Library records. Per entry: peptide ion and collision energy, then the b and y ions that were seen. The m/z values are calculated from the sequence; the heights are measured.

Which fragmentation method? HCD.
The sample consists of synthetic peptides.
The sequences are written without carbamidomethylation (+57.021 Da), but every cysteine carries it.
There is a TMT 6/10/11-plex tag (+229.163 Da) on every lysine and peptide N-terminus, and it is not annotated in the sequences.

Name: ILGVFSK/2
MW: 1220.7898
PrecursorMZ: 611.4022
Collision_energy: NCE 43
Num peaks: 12
343.254 100 b1
376.276 33 y1
456.338 37 b2
463.308 45 y2
513.360 57 b3
610.376 51 y3
612.428 35 b4
709.445 10 y4
759.497 14 b5
766.466 34 y5
846.529 4 b6
879.550 35 y6

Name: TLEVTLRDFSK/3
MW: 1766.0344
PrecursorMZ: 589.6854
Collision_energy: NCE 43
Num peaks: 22
331.218 40 b1
376.276 33 y1
441.256 4 y5(2+)
444.302 32 b2
463.308 49 y2
497.798 6 y6(2+)
521.827 9 b7(2+)
548.322 6 y7(2+)
573.345 100 b3
579.340 19 b8(2+)
597.856 23 y8(2+)
610.376 48 y3
652.874 2 b9(2+)
662.377 7 y9(2+)
672.413 42 b4
696.390 6 b10(2+)
718.919 15 y10(2+)
725.403 40 y4
773.461 33 b5
881.504 2 y5
886.545 5 b6
1095.636 2 y7

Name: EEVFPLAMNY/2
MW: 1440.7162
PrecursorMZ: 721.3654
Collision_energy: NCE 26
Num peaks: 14
182.081 3 y1
296.124 26 y2
427.165 8 y3
488.255 3 b2
498.202 3 y4
587.324 18 b3
708.339 11 y6
734.392 100 b4
831.445 5 b5
855.407 2 y7
944.529 47 b6
1015.566 81 b7
1146.607 37 b8
1260.650 3 b9

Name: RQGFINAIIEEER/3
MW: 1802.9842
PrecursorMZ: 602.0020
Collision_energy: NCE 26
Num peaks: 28
175.119 22 y1
193.639 1 b1(2+)
257.669 1 b2(2+)
286.179 1 b3(2+)
304.162 64 y2
338.169 2 y5(2+)
359.714 5 b4(2+)
386.271 1 b1
416.256 9 b5(2+)
433.204 10 y3
473.277 16 b6(2+)
508.796 28 b7(2+)
562.247 12 y4
565.338 40 b8(2+)
621.880 22 b9(2+)
675.331 32 y5
686.401 35 b10(2+)
718.420 2 b4
750.922 100 b11(2+)
788.415 16 y6
815.444 32 b12(2+)
831.504 3 b5
859.452 9 y7
945.547 2 b6
973.495 10 y8
1016.584 2 b7
1086.579 2 y9
1129.668 2 b8

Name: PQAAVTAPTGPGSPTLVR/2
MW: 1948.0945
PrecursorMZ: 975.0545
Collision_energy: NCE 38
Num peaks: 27
175.119 43 y1
274.187 5 y2
327.223 2 b1
387.271 5 y3
455.282 60 b2
526.319 68 b3
585.372 17 y5
597.356 100 b4
672.404 6 y6
696.424 64 b5
797.472 50 b6
826.478 11 y8
868.509 53 b7
883.500 14 y9
965.562 2 b8
984.547 4 y10
1066.609 8 b9
1081.600 54 y11
1123.631 8 b10
1152.637 22 y12
1253.685 38 y13
1352.753 17 y14
1364.737 4 b13
1423.790 17 y15
1494.828 11 y16
1622.886 3 y17
1774.990 3 b17